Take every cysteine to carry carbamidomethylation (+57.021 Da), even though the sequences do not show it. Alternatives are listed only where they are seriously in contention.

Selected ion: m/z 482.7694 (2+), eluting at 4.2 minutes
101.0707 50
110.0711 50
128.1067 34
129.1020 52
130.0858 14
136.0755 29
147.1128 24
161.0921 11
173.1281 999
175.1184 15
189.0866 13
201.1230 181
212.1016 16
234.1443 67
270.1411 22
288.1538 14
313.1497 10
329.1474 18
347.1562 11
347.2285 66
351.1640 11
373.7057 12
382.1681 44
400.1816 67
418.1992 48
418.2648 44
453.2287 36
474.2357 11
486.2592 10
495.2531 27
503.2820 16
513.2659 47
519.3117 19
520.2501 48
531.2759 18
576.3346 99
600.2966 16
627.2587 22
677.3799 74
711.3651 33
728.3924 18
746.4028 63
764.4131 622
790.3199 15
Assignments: y1 +K = 147.1128 | y2 +S = 234.1443 | y3 +L = 347.2285 | y4 +A = 418.2648 | y5 +T = 519.3117 | y6 +G = 576.3346 | y7 +T = 677.3799 | y8 +S = 764.4131 | b2 +TV = 201.1230 | b3 +S = 288.1538 | y1-H2O = 129.1020 | y1-NH3 = 130.0858 | y8-H2O = 746.4028 | y8-H2O 2+ = 373.7057 | b3-H2O = 270.1411 | b7-H2O = 600.2966 | a2 = 173.1281 | internal ST-CO = 161.0921 | internal ST = 189.0866 | internal STGT = 347.1562
Sequence: TVSTGTALSK (confident)
Modifications: none
Precursor mass error: +0.6 ppm
Matched intensity: 78%
Backbone bonds with an ion: 8 of 9
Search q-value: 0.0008

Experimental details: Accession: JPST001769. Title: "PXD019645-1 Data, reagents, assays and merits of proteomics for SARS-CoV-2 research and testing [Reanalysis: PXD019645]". Protease: trypsin. Instrument: Orbitrap Fusion Lumos.